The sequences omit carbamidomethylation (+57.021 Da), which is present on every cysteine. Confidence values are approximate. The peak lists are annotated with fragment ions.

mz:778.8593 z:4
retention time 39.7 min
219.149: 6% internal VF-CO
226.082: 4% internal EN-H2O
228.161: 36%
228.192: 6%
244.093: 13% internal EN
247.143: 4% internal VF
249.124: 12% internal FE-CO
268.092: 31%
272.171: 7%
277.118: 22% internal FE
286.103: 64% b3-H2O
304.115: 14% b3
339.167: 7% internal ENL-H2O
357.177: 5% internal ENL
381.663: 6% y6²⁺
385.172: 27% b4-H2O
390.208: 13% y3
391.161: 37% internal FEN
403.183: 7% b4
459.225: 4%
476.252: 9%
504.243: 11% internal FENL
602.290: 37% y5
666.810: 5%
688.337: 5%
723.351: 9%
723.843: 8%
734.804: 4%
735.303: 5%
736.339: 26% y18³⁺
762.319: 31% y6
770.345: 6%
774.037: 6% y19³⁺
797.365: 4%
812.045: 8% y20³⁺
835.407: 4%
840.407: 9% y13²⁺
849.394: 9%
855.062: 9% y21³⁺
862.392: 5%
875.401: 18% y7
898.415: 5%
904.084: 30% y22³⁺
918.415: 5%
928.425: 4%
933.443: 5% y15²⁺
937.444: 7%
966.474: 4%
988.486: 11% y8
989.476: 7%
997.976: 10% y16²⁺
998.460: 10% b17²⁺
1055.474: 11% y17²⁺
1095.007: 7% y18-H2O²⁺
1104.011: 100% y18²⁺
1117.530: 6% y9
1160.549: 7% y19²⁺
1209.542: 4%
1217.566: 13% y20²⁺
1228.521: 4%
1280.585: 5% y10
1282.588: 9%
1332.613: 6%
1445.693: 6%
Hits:
1. DSTVFENLPDEADRDKYELLCPDNTR (confidence 0.99)
Modifications: only the fixed ones
Elemental formula: C131H202N36O50S
Precursor mass error: -0.3 ppm
Bond coverage: 17 of 25
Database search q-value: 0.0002
Order taken from the database: D1-T3, A12-D13, R14-K16, P22-D23, N24-R26

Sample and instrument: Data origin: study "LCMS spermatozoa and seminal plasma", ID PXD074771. The sample was taken from Equus caballus. Recorded for this sample: material: spermatozoa (semen pellet). Enzymatic digestion was performed using trypsin. Instrument: Q Exactive HF, HCD.